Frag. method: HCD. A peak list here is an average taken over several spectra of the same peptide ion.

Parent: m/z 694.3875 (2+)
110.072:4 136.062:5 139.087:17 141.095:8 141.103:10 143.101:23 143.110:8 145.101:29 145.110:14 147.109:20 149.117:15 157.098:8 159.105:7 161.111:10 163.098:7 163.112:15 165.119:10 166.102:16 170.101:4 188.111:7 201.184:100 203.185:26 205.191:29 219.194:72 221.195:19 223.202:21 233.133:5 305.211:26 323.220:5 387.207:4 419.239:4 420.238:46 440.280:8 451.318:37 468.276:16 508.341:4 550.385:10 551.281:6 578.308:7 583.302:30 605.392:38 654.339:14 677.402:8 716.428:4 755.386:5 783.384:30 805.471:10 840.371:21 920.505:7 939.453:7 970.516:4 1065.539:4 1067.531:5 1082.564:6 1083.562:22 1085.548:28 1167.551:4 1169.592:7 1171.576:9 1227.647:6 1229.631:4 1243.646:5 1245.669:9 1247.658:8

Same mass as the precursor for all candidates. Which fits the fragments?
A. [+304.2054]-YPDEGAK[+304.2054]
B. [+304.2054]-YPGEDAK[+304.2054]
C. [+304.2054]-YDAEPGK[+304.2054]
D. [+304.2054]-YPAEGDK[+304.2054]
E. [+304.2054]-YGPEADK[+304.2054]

C, sequence [+304.2054]-YDAEPGK[+304.2054]. Number of matched b and y ions: 3 for A, 3 for B, 9 for C, 3 for D and 3 for E.

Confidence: 0.99
Labelled peaks:
cleaved tag	305.211
a1	440.280
y1	451.318
b1	468.276
y2	508.341
b2	583.302
y3	605.392
b3	654.339
y4-H2O	716.428
a4	755.386
b4	783.384
y5	805.471
y6	920.505